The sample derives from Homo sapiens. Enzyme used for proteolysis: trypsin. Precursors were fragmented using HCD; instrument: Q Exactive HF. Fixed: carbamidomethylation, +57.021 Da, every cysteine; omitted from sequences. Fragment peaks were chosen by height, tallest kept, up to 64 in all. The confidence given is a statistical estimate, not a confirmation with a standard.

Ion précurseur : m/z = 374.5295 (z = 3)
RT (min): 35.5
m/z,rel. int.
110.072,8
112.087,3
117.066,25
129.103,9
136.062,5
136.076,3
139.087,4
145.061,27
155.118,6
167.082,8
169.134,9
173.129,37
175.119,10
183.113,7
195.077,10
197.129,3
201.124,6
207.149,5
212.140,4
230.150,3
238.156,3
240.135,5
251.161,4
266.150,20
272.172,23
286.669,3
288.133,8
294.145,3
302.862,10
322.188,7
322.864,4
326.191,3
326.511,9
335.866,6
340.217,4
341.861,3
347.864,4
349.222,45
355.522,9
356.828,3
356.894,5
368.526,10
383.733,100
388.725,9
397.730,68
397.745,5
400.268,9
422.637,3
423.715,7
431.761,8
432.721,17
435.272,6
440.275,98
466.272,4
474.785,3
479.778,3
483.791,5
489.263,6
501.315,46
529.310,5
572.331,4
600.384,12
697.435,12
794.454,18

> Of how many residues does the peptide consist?
The peptide has 10 residues.

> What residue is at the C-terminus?
R, arginine.

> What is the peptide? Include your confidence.
GSLS[Phospho]PVTKPR
How sure: near certain, 99%

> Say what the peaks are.
112.087: R-NH3 immonium
117.066: a2
145.061: b2
169.134: int. PV-CO
173.129: int. SL-CO
175.119: y1
183.113: int. SL-H2O
197.129: int. PV
201.124: int. SL
230.150: a3
240.135: b3-H2O
251.161: y4++
272.172: y2
326.511: y8+++
340.217: y6-H2O++
349.222: y6++
355.522: y9+++
368.526: precursor-H2O+++
383.733: y7-H3PO4++
400.268: y3
423.715: y7-H2O++
432.721: y7++
440.275: y8-H3PO4++
483.791: y9-H3PO4++
489.263: y8++
501.315: y4
600.384: y5
697.435: y6